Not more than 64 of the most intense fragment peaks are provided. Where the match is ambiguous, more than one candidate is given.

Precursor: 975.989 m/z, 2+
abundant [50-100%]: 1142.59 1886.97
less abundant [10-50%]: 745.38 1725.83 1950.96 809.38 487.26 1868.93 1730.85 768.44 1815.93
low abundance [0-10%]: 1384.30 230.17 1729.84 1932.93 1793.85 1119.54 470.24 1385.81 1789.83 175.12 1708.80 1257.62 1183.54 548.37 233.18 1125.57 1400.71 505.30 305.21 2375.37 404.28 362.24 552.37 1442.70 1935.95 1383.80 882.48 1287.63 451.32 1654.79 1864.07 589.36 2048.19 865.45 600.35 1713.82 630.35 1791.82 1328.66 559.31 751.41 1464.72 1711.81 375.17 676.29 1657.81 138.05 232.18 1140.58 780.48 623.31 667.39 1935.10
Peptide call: [+304.2071]-GM[+15.9949]NADPYNPALPTNR
Confidence: confident
Calculated mass: 1949.9590 Da
Share of listed intensity explained: 51%
Cleavages seen: 10 of 14
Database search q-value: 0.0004
Protein match: RNA polymerase II-associated protein 3 (RPAP3, A0A9F2WJL9)
Order not shown by the fragments: P6-Y7, P9-A10, P12-N14
Assigned peaks: 1142.59 (y10), 745.38 (b5-CH4SO), 1950.96 (precursor), 809.38 (b5), 487.26 (y4), 768.44 (y7), 1119.54 (b8-CH4SO), 470.24 (y4-NH3), 175.12 (y1), 1257.62 (y11), 1183.54 (b8), 1125.57 (y10-NH3), 1400.71 (b11-CH4SO), 305.21 (intact tag), 362.24 (b1), 1442.70 (y13), 882.48 (y8), 1287.63 (b10-CH4SO), 865.45 (y8-NH3), 600.35 (y5), 630.35 (b4-CH4SO), 1328.66 (y12), 559.31 (b3-CH4SO), 751.41 (y7-NH3), 1464.72 (b11), 375.17 (internal PYN), 623.31 (b3)

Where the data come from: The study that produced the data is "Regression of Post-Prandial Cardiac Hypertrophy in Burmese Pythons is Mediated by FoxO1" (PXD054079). Biological source: Python bivittatus. Conditions of this sample: material: heart ventricle tissue; mixed: pooled feeding timepoints (TMT multiplex). Cleaved with trypsin. Acquisition was done on Q Exactive HF-X. Fragments with a clear isotope pattern were recalculated as singly charged ions.